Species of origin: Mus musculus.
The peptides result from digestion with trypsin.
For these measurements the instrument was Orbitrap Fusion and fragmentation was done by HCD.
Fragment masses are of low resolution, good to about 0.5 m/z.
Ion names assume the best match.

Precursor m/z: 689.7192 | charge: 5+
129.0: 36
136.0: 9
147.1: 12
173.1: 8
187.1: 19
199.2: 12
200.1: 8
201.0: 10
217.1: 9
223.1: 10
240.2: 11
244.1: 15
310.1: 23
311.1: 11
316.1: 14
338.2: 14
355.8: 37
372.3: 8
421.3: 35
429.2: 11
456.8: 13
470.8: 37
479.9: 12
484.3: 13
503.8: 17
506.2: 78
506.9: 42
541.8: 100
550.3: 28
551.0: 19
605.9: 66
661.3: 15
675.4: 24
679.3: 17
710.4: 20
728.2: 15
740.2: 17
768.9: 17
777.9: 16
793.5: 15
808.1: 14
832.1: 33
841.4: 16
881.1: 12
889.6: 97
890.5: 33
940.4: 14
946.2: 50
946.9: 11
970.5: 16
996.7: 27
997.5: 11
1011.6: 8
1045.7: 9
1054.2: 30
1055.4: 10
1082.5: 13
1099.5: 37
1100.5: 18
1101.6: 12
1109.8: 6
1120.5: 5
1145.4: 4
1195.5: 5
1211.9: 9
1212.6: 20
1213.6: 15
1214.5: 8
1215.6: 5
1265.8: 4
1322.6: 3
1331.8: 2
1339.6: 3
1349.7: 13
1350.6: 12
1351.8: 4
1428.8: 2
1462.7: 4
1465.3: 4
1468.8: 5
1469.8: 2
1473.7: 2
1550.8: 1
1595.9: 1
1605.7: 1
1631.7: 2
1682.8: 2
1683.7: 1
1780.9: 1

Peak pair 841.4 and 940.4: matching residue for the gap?
The residue mass of valine (V) is 99.1, which matches the gap of 99.0.

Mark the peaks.
| m/z | ion |
|---|---|
| 147.1 | y1 +K |
| 310.1 | y2 +Y |
| 740.2 | y6 |
| 970.5 | y8 +TE |
| 1099.5 | y9 +E |
| 550.3 | y9^2 |
| 1212.6 | y10 +I |
| 1349.7 | y11 +H |
| 675.4 | y11^2 |
| 1462.7 | y12 +I |
| 832.1 | y14^2 +AE |
| 889.6 | y15^2 +D |
| 946.2 | y16^2 +L |
| 996.7 | y17^2 +T |
| 1054.2 | y18^2 +D |
| 187.1 | b3^2 +KED |
| 710.4 | b6 +AEH |
| 355.8 | b6^2 |
| 841.4 | b7 +M |
| 421.3 | b7^2 |
| 940.4 | b8 +V |
| 470.8 | b8^2 |
| 1011.6 | b9 +A |
| 506.2 | b9^2 |
| 1082.5 | b10 +A |
| 541.8 | b10^2 |
| 605.9 | b11^2 +Q |
| 777.9 | b14^2 +QDT |
| 129.0 | y1-H2O |
| 1195.5 | y10-NH3 |
| 1331.8 | y11-H2O |
| 240.2 | b2-H2O |
| 1465.3 | b26-H2O^2 |
| 136.0 | imm(Y) |
| 1100.5 | y9 M+1 |
| 1213.6 | y10 M+1 |
| 1350.6 | y11 M+1 |

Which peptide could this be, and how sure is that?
{"KEDAEHMVAAQQDTLDAEIHIETENQGMYK": "99%"}

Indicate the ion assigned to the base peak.
The peak at m/z 541.8 is b10^2: the first 10 residues (KEDAEHMVAA), charge 2+.

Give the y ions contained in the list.
y1, y2, y6, y8, y9, y10, y11, y12, y14, y15, y16, y17 and y18.